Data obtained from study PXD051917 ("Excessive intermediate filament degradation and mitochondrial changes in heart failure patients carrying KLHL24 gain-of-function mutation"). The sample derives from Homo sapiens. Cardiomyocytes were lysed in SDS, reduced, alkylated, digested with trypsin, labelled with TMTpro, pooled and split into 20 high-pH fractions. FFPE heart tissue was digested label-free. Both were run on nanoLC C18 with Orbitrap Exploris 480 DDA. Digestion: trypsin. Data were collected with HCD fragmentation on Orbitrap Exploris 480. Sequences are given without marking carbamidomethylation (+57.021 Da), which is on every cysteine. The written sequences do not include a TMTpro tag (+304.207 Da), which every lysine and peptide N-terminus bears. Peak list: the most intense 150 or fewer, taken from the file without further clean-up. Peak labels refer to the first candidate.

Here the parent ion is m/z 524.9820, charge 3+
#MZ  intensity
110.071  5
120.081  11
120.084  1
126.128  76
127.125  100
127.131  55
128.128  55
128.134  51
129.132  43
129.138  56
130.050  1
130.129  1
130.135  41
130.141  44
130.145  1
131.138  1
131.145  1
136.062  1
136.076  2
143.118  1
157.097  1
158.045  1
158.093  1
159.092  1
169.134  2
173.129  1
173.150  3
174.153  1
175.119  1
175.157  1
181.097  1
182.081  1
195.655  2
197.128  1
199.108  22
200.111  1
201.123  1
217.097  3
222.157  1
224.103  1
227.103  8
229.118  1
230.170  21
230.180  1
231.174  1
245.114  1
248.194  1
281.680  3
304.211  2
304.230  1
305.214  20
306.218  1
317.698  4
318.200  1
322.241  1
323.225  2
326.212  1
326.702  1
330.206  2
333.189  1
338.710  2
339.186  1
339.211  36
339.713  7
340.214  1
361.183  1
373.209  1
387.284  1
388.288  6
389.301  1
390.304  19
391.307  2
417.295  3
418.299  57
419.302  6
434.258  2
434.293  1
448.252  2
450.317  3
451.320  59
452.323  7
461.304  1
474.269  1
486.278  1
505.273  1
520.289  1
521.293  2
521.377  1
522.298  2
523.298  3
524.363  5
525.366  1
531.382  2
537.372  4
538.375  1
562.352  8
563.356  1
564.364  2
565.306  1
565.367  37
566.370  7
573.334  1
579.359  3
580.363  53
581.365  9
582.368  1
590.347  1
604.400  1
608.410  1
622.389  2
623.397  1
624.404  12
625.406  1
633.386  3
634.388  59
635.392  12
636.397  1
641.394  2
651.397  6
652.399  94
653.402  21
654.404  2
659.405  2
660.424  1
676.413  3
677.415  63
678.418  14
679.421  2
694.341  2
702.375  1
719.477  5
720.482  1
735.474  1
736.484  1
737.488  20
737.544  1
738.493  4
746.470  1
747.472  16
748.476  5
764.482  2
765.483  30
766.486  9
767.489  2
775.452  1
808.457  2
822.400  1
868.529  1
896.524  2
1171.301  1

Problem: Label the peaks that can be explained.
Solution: [(451.32, "y1"), (580.36, "y2"), (677.42, "y3"), (339.21, "y3++"), (808.46, "y4"), (418.30, "b1"), (565.37, "b2"), (652.40, "b3"), (765.48, "b4"), (896.52, "b5"), (434.29, "y1-NH3"), (562.35, "y2-H2O"), (281.68, "y2-H2O++"), (659.41, "y3-H2O"), (330.21, "y3-H2O++"), (634.39, "b3-H2O"), (747.47, "b4-H2O"), (390.30, "a1"), (537.37, "a2"), (624.40, "a3"), (737.49, "a4"), (868.53, "a5"), (173.13, "internal-SL-CO"), (199.11, "internal-PE-CO"), (201.12, "internal-SL"), (227.10, "internal-PE"), (120.08, "imm. F"), (305.21, "intact tag"), (126.13, "reporter"), (127.13, "reporter"), (127.13, "reporter"), (128.13, "reporter"), (128.13, "reporter"), (129.13, "reporter"), (129.14, "reporter"), (130.13, "reporter"), (130.14, "reporter"), (130.14, "reporter"), (130.15, "reporter"), (131.14, "reporter"), (131.15, "reporter"), (200.11, "internal-PE-CO isotope"), (306.22, "intact tag isotope"), (339.71, "y3++ isotope"), (340.21, "y3++ 2nd isotope"), (391.31, "a1 isotope"), (419.30, "b1 isotope"), (452.32, "y1 isotope"), (538.38, "a2 isotope"), (563.36, "y2-H2O isotope"), (566.37, "b2 isotope"), (581.37, "y2 isotope"), (582.37, "y2 2nd isotope"), (625.41, "a3 isotope"), (635.39, "b3-H2O isotope"), (636.40, "b3-H2O 2nd isotope"), (653.40, "b3 isotope"), (654.40, "b3 2nd isotope"), (678.42, "y3 isotope"), (679.42, "y3 2nd isotope"), (738.49, "a4 isotope"), (748.48, "b4-H2O isotope"), (766.49, "b4 isotope"), (767.49, "b4 2nd isotope")]

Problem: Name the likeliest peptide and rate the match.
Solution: IFSLMPEK
How sure: confident, 99%
Probably mixed in: LLEDVEVLEGR (3+, m/z 525.97): y1 175.12, y3 361.18, y4 474.27, b2 531.38, y5 573.33, b3 660.42, y6 702.38, b4 775.45